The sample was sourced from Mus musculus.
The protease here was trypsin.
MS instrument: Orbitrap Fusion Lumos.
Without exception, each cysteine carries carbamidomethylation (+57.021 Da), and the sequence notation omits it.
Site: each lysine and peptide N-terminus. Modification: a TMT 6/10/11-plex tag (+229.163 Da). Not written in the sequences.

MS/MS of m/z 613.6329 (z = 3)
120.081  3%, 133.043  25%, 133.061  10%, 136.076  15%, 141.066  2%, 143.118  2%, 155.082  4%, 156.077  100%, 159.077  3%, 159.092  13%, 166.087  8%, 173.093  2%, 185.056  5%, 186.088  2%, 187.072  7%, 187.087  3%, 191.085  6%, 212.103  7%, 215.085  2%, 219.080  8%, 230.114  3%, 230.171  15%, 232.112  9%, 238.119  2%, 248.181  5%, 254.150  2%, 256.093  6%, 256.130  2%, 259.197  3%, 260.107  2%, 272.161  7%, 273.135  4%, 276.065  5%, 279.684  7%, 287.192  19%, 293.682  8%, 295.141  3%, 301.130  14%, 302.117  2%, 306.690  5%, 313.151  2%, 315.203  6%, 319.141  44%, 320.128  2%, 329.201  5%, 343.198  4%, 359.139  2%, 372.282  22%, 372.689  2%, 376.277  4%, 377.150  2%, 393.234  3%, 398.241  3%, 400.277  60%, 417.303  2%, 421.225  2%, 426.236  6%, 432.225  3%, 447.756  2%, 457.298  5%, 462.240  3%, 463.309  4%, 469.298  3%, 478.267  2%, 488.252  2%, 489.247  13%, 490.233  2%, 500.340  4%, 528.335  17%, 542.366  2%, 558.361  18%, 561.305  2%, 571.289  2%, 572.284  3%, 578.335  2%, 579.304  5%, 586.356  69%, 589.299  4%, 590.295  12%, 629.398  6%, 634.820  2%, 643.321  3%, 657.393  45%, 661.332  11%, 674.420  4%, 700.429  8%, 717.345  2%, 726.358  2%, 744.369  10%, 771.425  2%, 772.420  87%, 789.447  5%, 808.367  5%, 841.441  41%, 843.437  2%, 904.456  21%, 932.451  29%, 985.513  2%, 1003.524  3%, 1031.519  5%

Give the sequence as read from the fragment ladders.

The neutral mass is 1837.877 Da for the 3+ precursor at m/z 613.6329.

y series read C-terminus first; origin at water plus a proton (19.018):
y1 156.077: +137.059 = H
y2 319.141: +163.064 = Y
y3 432.225: +113.084 = L/I
y4 489.247: +57.022 = G
y5 590.295: +101.048 = T
y6 661.332: +71.037 = A
y7 808.367: +147.035 = M(+15.99)
From the last y ion to the whole peptide (MH+): 1030.52 = a gap of unknown composition

Series: b; read from: N-terminus; start: a proton (1.007):
b1 287.192: +286.185 = G with the terminal +229.16
b2 400.277: +113.085 = L/I
b3 586.356: +186.079 = W
b4 657.393: +71.037 = A
b5 772.420: +115.027 = D
b6 932.451: +160.031 = C(+57.02)
b7 1031.519: +99.068 = V

Match = GLWADCVM[Oxidation]ATGLYH, mass (calc.) = 1837.869 Da. The mass differences alone cannot distinguish L from I.

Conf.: 99%
Explained peaks:
133.043	imm(C(cam))
136.076	imm(Y)
141.066	internal TG-H2O
155.082	internal AT-H2O
156.077	y1
159.077	internal TG
159.092	imm(W)
173.093	internal AT
187.072	internal AD
191.085	internal M[Oxidation]A-CO
212.103	internal ATG-H2O
219.080	internal M[Oxidation]A
230.114	internal ATG
230.171	intact tag
232.112	internal CV-CO
254.150	internal TGL-H2O
259.197	a1
260.107	internal CV
272.161	internal TGL
276.065	internal DC
287.192	b1
301.130	y2-H2O
302.117	internal M[Oxidation]AT-H2O
319.141	y2
320.128	internal M[Oxidation]AT
343.198	internal ATGL
372.282	a2
377.150	internal M[Oxidation]ATG
400.277	b2
432.225	y3
489.247	y4
558.361	a3
572.284	y5-H2O
586.356	b3
590.295	y5
629.398	a4
643.321	y6-H2O
657.393	b4
661.332	y6
744.369	y7-CH4SO
772.420	b5
808.367	y7
843.437	y8-CH4SO
904.456	a6
932.451	b6
1003.524	a7
1031.519	b7